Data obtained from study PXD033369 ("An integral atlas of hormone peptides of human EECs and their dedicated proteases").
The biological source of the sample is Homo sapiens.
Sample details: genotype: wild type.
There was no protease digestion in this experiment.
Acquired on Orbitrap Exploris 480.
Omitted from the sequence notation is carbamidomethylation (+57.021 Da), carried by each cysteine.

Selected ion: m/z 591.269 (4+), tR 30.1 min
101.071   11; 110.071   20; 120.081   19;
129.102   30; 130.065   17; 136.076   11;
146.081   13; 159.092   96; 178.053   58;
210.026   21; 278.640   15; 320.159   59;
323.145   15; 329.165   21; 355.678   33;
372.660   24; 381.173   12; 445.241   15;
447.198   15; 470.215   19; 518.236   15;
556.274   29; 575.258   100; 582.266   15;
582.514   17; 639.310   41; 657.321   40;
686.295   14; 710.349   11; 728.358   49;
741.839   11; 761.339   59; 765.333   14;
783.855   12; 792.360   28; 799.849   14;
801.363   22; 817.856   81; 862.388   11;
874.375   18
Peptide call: KDSPQTAPDKGQCSTWGAGHFS, probability 90%
Molecular formula: C100H148N30O35S | Calculated mass: 2361.0444 Da | Share of listed intensity explained: 74% | Bonds covered: 8 of 21 | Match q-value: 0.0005 | Organism: Homo sapiens
Peak assignments: [(447.198, "y4"), (518.236, "y5 +A"), (575.258, "y6 +G"), (761.339, "y7 +W"), (381.173, "y7 2+"), (862.388, "y8 +T"), (817.856, "y15 2+"), (556.274, "b5"), (278.640, "b5 2+"), (657.321, "b6 +T"), (329.165, "b6 2+"), (728.358, "b7 +A"), (801.363, "b15 2+"), (639.310, "b6-H2O"), (320.159, "b6-H2O 2+"), (710.349, "b7-H2O"), (355.678, "b7-H2O 2+"), (741.839, "b14-H2O 2+"), (792.360, "b15-H2O 2+"), (323.145, "int. GAGH"), (686.295, "int. PDKGQC"), (101.071, "immonium Q"), (110.071, "immonium H"), (120.081, "immonium F"), (159.092, "immonium W")]